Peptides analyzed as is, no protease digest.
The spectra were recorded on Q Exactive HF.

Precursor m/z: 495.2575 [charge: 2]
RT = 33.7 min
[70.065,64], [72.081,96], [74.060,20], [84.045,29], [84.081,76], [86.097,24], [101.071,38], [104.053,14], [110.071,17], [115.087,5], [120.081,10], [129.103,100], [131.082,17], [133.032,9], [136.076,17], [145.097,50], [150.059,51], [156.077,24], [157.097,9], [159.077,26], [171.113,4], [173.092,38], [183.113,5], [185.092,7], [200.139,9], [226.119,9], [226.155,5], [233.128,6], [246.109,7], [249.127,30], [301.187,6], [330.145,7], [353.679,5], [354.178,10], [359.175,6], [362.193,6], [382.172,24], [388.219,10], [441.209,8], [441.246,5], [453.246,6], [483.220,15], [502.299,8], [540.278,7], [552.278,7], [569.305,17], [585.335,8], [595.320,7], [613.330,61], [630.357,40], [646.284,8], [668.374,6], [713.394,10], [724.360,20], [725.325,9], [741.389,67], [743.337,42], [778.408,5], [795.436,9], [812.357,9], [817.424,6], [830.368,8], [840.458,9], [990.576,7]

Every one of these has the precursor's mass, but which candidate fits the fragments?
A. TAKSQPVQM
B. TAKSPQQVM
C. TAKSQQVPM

TAKSPQQVM, candidate B. Matches among the b and y ions: 7 for A, 9 for B and 6 for C.

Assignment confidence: 99%
Identified fragments:
imm(P): 70.065
imm(V): 72.081
a1: 74.060
imm(Q-NH3): 84.045
imm(K-NH3): 84.081
imm(Q): 101.071
imm(M): 104.053
a2: 145.097
y1: 150.059
SP-CO internal: 157.097
b2: 173.092
SP internal: 185.092
AK internal: 200.139
PQ internal: 226.119
y2: 249.127
b3: 301.187
PQQ internal: 354.178
y3-H2O: 359.175
b7-H2O++: 362.193
b4: 388.219
SPQQ internal: 441.209
KSPQ internal: 441.246
PQQV internal: 453.246
a6: 585.335
b6-H2O: 595.320
b6: 613.330
a7: 713.394
b7-NH3: 724.360
b7: 741.389
y7: 817.424
b8: 840.458